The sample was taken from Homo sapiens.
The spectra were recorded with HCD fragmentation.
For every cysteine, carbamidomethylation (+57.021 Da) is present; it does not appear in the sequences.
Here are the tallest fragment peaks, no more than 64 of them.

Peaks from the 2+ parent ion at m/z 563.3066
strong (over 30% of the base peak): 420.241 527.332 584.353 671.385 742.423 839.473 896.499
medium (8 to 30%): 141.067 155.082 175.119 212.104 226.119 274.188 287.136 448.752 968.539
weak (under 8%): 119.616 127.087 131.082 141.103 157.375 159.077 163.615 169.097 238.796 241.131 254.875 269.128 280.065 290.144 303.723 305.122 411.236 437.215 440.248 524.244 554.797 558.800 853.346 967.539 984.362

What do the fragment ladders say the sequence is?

Precursor m/z 563.3066 at 2+ works out to 1124.599 Da neutral mass.

Reading the y ions from the C-terminus, with water plus a proton (19.018) as the start:
y1 175.119: +156.101 = R
y2 274.188: +99.069 = V
y(n) 527.332: +253.144 = a mass that would fit P + R
y(n) 584.353: +57.021 = G
y(n) 671.385: +87.032 = S
y(n) 742.423: +71.038 = A
y(n) 839.473: +97.050 = P
y(n) 896.499: +57.026 = G
y(n) 967.539: +71.040 = A
Intact peptide (MH+) less the final y ion: 158.07 = a mass that would fit A + S, or G + T

Starting from a proton (1.007), the b series reads from the N-terminus:
b2 159.077: +158.070 = a mass that would fit A + S, or G + T
b(n) 287.136: +128.059 = a mass that would fit Q, or A + G

Result: {158.070}AGPASG{253.144}VR, incomplete where a mass is shown.

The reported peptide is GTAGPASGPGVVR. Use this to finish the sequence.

158.070 = GT (calculated 158.069)
253.144 = PGV (calculated 253.143)
Its calculated mass is 1124.594 Da, and the precursor gives 1124.599.

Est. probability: 0.99
Interpreted peaks:
* 671.385 = y7
* 420.241 = y9^2
* 839.473 = y9
* 584.353 = y6
* 896.499 = y10
* 527.332 = y5
* 742.423 = y8
* 212.104 = b3-18
* 287.136 = b4
* 175.119 = y1
* 226.119 = AGP internal
* 448.752 = y10^2
* 274.188 = y2
* 155.082 = GP internal
* 141.067 = b2-18
* 967.539 = y11
* 159.077 = b2
* 169.097 = PA internal
* 411.236 = y9-18^2
* 437.215 = b6-18
* 127.087 = GP-28 internal
* 554.797 = precursor-17^2
* 524.244 = b7-18
* 141.103 = PA-28 internal
* 269.128 = b4-18
* 131.082 = a2